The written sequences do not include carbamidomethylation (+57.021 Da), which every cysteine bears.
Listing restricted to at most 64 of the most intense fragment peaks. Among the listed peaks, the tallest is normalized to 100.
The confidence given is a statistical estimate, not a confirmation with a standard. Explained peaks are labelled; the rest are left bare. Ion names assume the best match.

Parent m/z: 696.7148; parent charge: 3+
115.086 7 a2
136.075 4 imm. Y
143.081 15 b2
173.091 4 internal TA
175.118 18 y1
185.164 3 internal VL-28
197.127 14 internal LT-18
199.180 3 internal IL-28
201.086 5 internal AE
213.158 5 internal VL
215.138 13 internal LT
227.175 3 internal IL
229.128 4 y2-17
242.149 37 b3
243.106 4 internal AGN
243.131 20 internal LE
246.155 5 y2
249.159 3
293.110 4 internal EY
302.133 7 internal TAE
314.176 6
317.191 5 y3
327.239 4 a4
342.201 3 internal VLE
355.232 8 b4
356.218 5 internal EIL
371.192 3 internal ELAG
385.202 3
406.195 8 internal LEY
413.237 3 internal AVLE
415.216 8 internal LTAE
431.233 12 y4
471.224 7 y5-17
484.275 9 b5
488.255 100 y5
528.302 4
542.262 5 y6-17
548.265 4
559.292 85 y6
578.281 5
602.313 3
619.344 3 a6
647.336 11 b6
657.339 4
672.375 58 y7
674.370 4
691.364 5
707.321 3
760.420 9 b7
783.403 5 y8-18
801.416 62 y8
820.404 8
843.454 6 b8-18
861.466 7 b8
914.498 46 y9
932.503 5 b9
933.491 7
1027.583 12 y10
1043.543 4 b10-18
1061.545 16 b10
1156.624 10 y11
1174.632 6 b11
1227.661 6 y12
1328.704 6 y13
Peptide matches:
#1 AAVLEYLTAEILELAGNAAR (99%)
Theoretical neutral mass: 2087.1263 Da
Error: -1.8 ppm
Bond coverage: 18 of 19
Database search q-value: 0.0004
Peptide ends: one end was not made by the enzyme
Order taken from the database: none

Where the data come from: Biological source: Homo sapiens. Recorded for this sample: strain: A549; material: cell lysate immunoprecipitate; genotype: FGFR3 overexpression; extract: anti-FLAG immunoprecipitation. Enzyme: trypsin. How were the spectra acquired? On Orbitrap Exploris 480, using HCD.